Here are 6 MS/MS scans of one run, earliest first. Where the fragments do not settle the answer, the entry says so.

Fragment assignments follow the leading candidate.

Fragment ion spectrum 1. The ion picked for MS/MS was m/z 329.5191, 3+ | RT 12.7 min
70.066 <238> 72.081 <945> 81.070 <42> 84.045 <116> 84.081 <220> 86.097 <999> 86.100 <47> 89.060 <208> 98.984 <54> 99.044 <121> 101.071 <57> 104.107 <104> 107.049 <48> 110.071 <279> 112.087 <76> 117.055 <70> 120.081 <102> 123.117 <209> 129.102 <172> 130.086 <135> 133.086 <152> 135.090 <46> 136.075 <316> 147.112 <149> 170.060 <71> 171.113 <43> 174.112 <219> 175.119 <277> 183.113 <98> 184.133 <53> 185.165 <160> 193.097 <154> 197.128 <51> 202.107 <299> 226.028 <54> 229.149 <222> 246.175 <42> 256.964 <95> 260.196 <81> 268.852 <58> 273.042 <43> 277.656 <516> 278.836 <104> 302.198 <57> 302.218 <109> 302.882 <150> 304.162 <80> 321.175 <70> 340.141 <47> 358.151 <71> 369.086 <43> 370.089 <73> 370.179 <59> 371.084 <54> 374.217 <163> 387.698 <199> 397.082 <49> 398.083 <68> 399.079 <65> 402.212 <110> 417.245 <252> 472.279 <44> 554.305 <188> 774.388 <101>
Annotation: 175.119 -> y1 | 304.162 -> y2 | 417.245 -> y3 | 554.305 -> y4 | 277.656 -> y4++ | 774.388 -> y6 | 387.698 -> y6++ | 185.165 -> a2 | 171.113 -> int. IG | 358.151 -> int. GYH | 72.081 -> imm. V | 84.045 -> imm. E-H2O | 86.097 -> imm. L/I | 110.071 -> imm. H | 112.087 -> imm. R-NH3 | 136.075 -> imm. Y
Leading candidate: VIGYHLER
Confidence: 0.99
Calculated monoisotopic mass: 985.5345 Da; Bond coverage: 5 of 7; Species: Mus musculus; Neutral mass: 985.535 Da

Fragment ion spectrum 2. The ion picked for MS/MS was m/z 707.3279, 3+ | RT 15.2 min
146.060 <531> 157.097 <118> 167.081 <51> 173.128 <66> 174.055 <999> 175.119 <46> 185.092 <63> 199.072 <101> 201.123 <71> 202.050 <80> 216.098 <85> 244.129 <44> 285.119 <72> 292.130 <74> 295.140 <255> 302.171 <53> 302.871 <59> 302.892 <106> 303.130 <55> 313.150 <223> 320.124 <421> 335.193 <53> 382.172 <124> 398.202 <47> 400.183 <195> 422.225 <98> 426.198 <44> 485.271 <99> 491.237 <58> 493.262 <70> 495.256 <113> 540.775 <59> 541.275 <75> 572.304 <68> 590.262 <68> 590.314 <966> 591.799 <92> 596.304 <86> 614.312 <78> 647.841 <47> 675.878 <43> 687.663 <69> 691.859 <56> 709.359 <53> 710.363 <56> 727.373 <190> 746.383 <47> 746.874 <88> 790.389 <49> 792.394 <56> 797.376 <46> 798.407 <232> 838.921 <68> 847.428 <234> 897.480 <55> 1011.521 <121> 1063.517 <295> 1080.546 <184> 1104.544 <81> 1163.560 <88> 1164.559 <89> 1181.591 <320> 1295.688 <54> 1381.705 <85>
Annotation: nothing assigned
Leading candidate: no confident match
Neutral mass: 2118.962 Da

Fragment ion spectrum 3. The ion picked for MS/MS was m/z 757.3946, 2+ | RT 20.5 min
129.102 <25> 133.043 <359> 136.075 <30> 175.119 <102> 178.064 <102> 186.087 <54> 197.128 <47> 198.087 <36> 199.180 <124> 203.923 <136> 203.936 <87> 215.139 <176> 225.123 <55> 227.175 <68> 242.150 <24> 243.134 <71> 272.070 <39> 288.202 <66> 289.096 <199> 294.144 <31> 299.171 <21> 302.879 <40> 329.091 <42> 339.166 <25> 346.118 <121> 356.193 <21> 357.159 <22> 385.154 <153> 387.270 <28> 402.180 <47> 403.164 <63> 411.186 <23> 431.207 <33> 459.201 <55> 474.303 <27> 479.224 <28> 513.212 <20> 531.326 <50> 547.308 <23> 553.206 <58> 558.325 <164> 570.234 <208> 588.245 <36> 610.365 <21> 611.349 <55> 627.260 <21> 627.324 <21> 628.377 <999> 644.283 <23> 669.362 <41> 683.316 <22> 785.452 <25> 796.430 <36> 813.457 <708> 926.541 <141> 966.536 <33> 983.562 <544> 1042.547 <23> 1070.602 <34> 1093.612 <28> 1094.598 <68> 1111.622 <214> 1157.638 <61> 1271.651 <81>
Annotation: 813.457 -> y6 | 926.541 -> y7 | 983.562 -> y8 | 1111.622 -> y9 | 403.164 -> b3 | 588.245 -> b5 | 129.102 -> y1-H2O | 796.430 -> y6-NH3 | 966.536 -> y8-NH3 | 1093.612 -> y9-H2O | 1094.598 -> y9-NH3 | 547.308 -> y9-H2O++ | 385.154 -> b3-H2O | 513.212 -> b4-H2O | 570.234 -> b5-H2O | 683.316 -> b6-H2O | 136.075 -> imm. Y
Leading candidate: DTWQGLYKDFLK
Confidence: 0.90
Calculated monoisotopic mass: 1512.7613 Da; Bond coverage: 4 of 11; Species: Mus musculus; Neutral mass: 1512.775 Da

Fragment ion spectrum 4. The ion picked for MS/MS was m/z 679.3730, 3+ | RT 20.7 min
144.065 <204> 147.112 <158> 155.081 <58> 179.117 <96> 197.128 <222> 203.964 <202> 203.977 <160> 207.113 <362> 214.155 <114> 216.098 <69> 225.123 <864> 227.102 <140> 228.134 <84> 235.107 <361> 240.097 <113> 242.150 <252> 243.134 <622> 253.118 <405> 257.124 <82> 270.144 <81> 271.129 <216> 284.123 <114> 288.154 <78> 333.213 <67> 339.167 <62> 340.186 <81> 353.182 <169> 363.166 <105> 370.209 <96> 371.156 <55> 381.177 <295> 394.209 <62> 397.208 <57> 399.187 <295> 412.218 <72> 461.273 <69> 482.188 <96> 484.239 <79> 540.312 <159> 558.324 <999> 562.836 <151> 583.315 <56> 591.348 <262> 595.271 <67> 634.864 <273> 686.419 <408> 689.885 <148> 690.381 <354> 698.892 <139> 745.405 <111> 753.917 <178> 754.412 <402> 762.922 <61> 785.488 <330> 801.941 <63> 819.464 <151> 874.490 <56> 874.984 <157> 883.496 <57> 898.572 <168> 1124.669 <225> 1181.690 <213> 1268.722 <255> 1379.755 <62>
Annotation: 147.112 -> y1 | 333.213 -> y3 | 461.273 -> y5 | 558.324 -> y6 | 686.419 -> y7 | 785.488 -> y8 | 898.572 -> y9 | 1124.669 -> y11 | 562.836 -> y11++ | 1181.690 -> y12 | 591.348 -> y12++ | 1268.722 -> y13 | 634.864 -> y13++ | 698.892 -> y14++ | 762.922 -> y15++ | 819.464 -> y16++ | 883.496 -> y17++ | 271.129 -> b2 | 399.187 -> b3 | 540.312 -> y6-H2O | 1379.755 -> y14-NH3 | 689.885 -> y14-H2O++ | 690.381 -> y14-NH3++ | 753.917 -> y15-H2O++ | 754.412 -> y15-NH3++ | 874.490 -> y17-H2O++ | 874.984 -> y17-NH3++ | 253.118 -> b2-H2O | 381.177 -> b3-H2O | 144.065 -> a1 | 243.134 -> a2 | 155.081 -> int. GP | 214.155 -> int. QL-CO | 216.098 -> int. QS | 227.102 -> int. PE | 228.134 -> int. VQ | 242.150 -> int. QL | 257.124 -> int. QQ | 284.123 -> int. GPE | 340.186 -> int. PEL | 370.209 -> int. QLQ | 371.156 -> int. SGPE | 397.208 -> int. GPEL | 412.218 -> int. PGASV
Leading candidate: [Acetyl]-EVQLQQSGPELVKPGASVK
Confidence: 0.99
Calculated monoisotopic mass: 2035.0950 Da; Bond coverage: 14 of 18; Neutral mass: 2035.097 Da

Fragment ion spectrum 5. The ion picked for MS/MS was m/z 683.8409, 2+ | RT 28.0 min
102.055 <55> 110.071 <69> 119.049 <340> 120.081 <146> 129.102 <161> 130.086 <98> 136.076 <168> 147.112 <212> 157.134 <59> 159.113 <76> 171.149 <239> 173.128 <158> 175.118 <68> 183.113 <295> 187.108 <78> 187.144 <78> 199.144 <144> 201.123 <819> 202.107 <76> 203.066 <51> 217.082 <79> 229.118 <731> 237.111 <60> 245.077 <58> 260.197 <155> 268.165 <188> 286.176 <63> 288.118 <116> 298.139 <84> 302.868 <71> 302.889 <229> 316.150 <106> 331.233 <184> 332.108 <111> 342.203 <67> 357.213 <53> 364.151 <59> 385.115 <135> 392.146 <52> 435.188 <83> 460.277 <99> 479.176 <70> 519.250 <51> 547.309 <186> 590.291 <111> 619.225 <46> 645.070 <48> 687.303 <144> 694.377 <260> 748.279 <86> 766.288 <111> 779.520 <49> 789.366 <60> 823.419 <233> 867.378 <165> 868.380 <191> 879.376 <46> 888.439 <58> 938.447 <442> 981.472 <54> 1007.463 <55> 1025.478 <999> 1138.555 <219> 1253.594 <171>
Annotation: 147.112 -> y1 | 260.197 -> y2 | 331.233 -> y3 | 460.277 -> y4 | 547.309 -> y5 | 694.377 -> y6 | 823.419 -> y7 | 938.447 -> y8 | 1025.478 -> y9 | 1138.555 -> y10 | 1253.594 -> y11 | 229.118 -> b2 | 342.203 -> b3 | 129.102 -> y1-H2O | 130.086 -> y1-NH3 | 1007.463 -> y9-H2O | 201.123 -> a2 | 203.066 -> int. SD | 217.082 -> int. SE | 245.077 -> int. DE | 288.118 -> int. SEA | 298.139 -> int. DIS-H2O | 316.150 -> int. DIS | 332.108 -> int. SDE | 364.151 -> int. EFS | 392.146 -> int. DEF | 435.188 -> int. FSEA | 479.176 -> int. SDEF | 102.055 -> imm. E | 120.081 -> imm. F
Leading candidate: LDISDEFSEAIK
Confidence: 0.99
Calculated monoisotopic mass: 1365.6664 Da; Bond coverage: 11 of 11; Species: Mus musculus; Neutral mass: 1365.667 Da

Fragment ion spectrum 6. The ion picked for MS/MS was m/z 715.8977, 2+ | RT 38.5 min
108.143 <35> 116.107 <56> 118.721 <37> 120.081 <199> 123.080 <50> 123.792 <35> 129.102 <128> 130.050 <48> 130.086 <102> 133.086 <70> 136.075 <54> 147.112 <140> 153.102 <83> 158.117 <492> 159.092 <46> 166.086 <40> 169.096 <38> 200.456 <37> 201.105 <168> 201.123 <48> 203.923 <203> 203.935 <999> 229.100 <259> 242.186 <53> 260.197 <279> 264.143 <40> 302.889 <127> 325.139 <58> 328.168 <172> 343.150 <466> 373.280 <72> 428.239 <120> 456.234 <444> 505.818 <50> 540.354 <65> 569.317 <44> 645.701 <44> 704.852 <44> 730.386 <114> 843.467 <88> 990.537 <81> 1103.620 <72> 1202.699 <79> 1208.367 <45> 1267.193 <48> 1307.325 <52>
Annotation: nothing assigned
Leading candidate: unidentified
Neutral mass: 1429.781 Da

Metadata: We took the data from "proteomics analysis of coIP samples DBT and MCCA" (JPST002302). The sample was prepared from Mus musculus. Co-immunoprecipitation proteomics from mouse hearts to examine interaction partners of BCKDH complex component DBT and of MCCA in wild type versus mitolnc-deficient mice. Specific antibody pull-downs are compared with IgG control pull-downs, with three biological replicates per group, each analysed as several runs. Experimental condition: treatment: IgG control pull-down. Proteolysis: trypsin. The instrument in this experiment was Q Exactive; ions were fragmented by HCD.